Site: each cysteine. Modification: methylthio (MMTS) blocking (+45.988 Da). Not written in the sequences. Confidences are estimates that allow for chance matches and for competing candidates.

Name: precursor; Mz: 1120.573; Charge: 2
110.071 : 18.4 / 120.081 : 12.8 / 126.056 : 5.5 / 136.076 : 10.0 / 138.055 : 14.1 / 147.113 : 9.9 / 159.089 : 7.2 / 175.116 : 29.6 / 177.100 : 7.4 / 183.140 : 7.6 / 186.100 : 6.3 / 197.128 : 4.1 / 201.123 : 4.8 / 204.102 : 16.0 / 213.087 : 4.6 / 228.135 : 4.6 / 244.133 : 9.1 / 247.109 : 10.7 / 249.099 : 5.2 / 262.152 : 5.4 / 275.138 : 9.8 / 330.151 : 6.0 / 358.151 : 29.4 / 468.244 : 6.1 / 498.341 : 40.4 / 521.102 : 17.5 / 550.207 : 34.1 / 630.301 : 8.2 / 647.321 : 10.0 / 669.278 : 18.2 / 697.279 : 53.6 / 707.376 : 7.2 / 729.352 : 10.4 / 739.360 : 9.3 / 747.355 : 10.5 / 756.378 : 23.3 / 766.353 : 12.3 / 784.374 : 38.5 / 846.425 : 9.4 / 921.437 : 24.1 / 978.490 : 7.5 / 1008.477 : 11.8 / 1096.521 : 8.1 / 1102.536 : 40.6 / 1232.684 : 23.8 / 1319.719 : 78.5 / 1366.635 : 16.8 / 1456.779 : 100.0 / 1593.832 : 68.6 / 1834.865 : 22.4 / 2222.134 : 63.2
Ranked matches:
1. GFSQNLHHSTYEELVPLIR | 90%
Modified residues: none; Molecular formula: C101H154N28O30; Calculated mass: 2239.1386 Da; Matched intensity: 51%; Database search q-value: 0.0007; Cleavage: one end was not made by the enzyme; Order taken from the database: G1-L6, T10-V15, P16-I18
Peak labels: imm(H) (110.071) | imm(F) (120.081) | imm(Y) (136.076) | y1 (175.116) | a2 (177.100) | VP internal (197.128) | NL internal (228.135) | y4 (498.341) | b6 (647.321) | a7 (756.378) | b7-H2O (766.353) | b7 (784.374) | b8 (921.437) | b9 (1008.477) | y10 (1232.684) | y11 (1319.719) | y12 (1456.779) | y13 (1593.832)

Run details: Material from Acipenser baerii was analysed. Proteins were proteolysed with trypsin. The data come from Orbitrap Exploris 480.